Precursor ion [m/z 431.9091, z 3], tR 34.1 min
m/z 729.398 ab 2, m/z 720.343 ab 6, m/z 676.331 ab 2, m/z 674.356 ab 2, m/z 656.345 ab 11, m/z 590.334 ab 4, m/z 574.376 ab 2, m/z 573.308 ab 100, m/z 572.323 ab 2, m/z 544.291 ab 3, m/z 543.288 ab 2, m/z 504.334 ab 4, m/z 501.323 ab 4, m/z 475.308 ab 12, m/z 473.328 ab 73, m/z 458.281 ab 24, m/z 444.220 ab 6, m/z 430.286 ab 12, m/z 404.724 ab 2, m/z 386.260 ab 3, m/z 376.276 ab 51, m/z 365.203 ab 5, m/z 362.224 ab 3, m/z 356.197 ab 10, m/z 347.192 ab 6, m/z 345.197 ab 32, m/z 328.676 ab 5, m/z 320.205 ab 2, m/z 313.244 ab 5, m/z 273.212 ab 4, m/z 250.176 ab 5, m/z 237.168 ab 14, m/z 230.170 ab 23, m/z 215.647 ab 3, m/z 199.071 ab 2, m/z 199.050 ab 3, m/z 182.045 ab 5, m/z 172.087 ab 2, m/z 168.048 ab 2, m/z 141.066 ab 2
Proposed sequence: [+229.1629]-DIDM[+15.9949]TPK[+229.1629], probability 0.99
Modified residues: a TMT 6/10/11-plex tag on the N-terminus, oxidation on M4 and a TMT 6/10/11-plex tag on K7; Molecular formula: C50[13C]8H98N10[15N]2O18S; Precursor error: +0.2 ppm; Share of listed intensity explained: 75%; Bond coverage: 6 of 6; Measured neutral mass: 1292.705 Da; Order taken from the database: none
Identified fragments: 376.276 -> y1, 473.328 -> y2, 237.168 -> y2++, 574.376 -> y3, 345.197 -> b1, 458.281 -> b2, 573.308 -> b3, 720.343 -> b4, 656.345 -> b4-CH4SO, 430.286 -> a2, 230.170 -> cleaved tag

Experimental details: Origin (species): Mus musculus. Experimental condition: run type: fraction series; material: liver; genotype: Hlcs floxed; time: 24 h fasted; tmt mix: eGFP-injected control and iCre-injected Hlcs liver knockout; fraction: 17. Proteins were digested with trypsin. The instrument in this experiment was Orbitrap Fusion Lumos; ions were fragmented by HCD.